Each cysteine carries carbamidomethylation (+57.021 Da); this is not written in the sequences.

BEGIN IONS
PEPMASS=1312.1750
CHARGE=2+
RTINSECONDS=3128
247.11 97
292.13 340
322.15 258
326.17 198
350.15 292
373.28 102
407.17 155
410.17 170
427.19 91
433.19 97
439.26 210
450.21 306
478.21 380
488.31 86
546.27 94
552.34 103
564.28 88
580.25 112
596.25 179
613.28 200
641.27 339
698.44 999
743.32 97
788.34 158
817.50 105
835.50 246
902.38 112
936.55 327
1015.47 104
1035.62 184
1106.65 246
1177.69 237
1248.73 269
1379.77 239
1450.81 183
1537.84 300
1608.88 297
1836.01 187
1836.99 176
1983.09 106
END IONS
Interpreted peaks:
- y3, 373.28
- y4, 488.31
- y6, 698.44
- y7, 835.50
- y8, 936.55
- y9, 1035.62
- y10, 1106.65
- y11, 1177.69
- y12, 1248.73
- y13, 1379.77
- y14, 1450.81
- y15, 1537.84
- y16, 1608.88
- y19, 1836.01
- y20, 1983.09
- b3, 292.13
- b4, 478.21
- b5, 641.27
- b6, 788.34
- b8, 902.38
- b9, 1015.47
- a4, 450.21
- a5, 613.28
- internal YW-CO, 322.15
- internal PLD, 326.17
- internal YW, 350.15
- internal GYW, 407.17
- internal PLDL, 439.26
- internal PLDLL, 552.34
Match: AGYWYFGGLASAMAAAVTHPLDLLK
Certainty: 0.99
Alternatives: none found
Mods: none
Chemical formula: C124H183N29O32S
Calculated monoisotopic mass: 2622.3305 Da
Error: +1.9 ppm
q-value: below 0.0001
From protein: Mitochondrial substrate solute carrier (A0A068Y893)

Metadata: The sample analysed here came from Echinococcus multilocularis. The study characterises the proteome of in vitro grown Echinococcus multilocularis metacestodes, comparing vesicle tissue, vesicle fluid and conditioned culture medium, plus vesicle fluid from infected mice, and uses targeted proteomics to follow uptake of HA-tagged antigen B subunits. Conditions of this sample: material: metacestode vesicle tissue; method: nanoLC C18, Q Exactive, data-dependent label-free. Digestion protease: trypsin. Fragmentation by HCD.